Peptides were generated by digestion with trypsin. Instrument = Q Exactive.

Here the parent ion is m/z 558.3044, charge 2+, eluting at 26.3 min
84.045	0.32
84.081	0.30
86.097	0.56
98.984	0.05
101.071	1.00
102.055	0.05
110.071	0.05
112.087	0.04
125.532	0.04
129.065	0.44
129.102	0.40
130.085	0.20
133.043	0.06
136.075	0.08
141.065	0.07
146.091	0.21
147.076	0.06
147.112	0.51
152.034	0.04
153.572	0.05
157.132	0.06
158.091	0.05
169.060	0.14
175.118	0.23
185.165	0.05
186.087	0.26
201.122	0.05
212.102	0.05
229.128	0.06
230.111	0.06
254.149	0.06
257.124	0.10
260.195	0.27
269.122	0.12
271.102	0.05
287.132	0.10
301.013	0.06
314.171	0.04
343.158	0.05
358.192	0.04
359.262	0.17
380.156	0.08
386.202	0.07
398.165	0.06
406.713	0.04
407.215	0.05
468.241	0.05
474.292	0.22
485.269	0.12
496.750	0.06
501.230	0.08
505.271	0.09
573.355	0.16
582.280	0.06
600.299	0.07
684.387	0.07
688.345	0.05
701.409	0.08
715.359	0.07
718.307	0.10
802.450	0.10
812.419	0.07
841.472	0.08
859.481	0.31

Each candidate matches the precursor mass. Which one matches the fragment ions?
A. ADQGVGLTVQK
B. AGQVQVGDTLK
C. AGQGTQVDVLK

It's C: AGQGTQVDVLK.

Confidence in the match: 0.99
Peaks accounted for:
m/z 101.071: a2+
m/z 86.097: immonium L/I
m/z 147.112: y1+
m/z 129.065: b2+
m/z 129.102: y1-H2O+
m/z 84.045: immonium Q-NH3
m/z 859.481: y8+
m/z 84.081: immonium K-NH3
m/z 260.195: y2+
m/z 186.087: internal GQ
m/z 474.292: y4+
m/z 130.085: y1-NH3+
m/z 359.262: y3+
m/z 573.355: y5+
m/z 269.122: internal QGT-H2O
m/z 485.269: y9-H2O++
m/z 287.132: internal QGT
m/z 257.124: b3+
m/z 802.450: y7+
m/z 701.409: y6+
m/z 841.472: y8-H2O+
m/z 684.387: y6-NH3+
m/z 386.202: internal GTQV
m/z 230.111: internal TQ
m/z 229.128: a3+
m/z 398.165: b5-NH3+
m/z 212.102: internal TQ-H2O
m/z 158.091: internal GQ-CO
m/z 343.158: internal QVD
m/z 314.171: internal VDV